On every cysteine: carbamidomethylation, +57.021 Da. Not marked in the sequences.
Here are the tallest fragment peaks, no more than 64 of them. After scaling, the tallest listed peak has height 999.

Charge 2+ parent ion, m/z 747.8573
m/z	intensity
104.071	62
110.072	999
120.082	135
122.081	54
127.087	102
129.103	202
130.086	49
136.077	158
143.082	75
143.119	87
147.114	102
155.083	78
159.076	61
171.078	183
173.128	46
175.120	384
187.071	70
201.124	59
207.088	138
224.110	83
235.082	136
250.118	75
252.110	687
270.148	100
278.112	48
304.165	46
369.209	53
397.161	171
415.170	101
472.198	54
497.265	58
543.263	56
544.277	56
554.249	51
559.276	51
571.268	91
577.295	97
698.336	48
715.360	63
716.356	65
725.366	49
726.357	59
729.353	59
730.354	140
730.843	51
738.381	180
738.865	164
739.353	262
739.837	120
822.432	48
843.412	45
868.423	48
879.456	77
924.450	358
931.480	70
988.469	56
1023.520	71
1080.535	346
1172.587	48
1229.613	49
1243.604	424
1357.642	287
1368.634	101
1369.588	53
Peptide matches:
  HNYGVGESFTVQ[Deamidated]R, high, 98%
Calculated mass: 1493.6899 Da
Intensity explained: 64%
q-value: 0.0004
Neutral mass: 1493.700 Da
Order taken from the database: G6-E7, S8-V11
Fragment ions:
104.071	62	?
110.072	999	H immonium
120.082	135	F immonium
122.081	54	?
127.087	102	?
129.103	202	?
130.086	49	?
136.077	158	Y immonium
143.082	75	?
143.119	87	?
147.114	102	?
155.083	78	?
159.076	61	int GE-CO
171.078	183	?
173.128	46	int TV-CO
175.120	384	y1
187.071	70	int GE
201.124	59	int TV
207.088	138	?
224.110	83	?
235.082	136	b2-NH3
250.118	75	?
252.110	687	b2
270.148	100	?
278.112	48	?
304.165	46	y2
369.209	53	?
397.161	171	b3-H2O
415.170	101	b3
472.198	54	b4
497.265	58	?
543.263	56	?
544.277	56	?
554.249	51	b5-NH3
559.276	51	?
571.268	91	b5
577.295	97	?
698.336	48	?
715.360	63	?
716.356	65	?
725.366	49	?
726.357	59	?
729.353	59	?
730.354	140	?
730.843	51	?
738.381	180	y6
738.865	164	p-H2O^2
739.353	262	p-NH3^2
739.837	120	?
822.432	48	?
843.412	45	?
868.423	48	?
879.456	77	?
924.450	358	y8
931.480	70	?
988.469	56	?
1023.520	71	y9
1080.535	346	y10
1172.587	48	?
1229.613	49	?
1243.604	424	y11
1357.642	287	y12
1368.634	101	?
1369.588	53	?

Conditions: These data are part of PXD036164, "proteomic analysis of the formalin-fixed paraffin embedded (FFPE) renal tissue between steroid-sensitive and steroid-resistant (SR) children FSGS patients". Origin (species): Homo sapiens. Experimental condition: material: kidney biopsy, formalin-fixed paraffin-embedded; clinical group: focal segmental glomerulosclerosis (children). The peptides result from digestion with trypsin. Instrument: Q Exactive HF; fragmentation: HCD.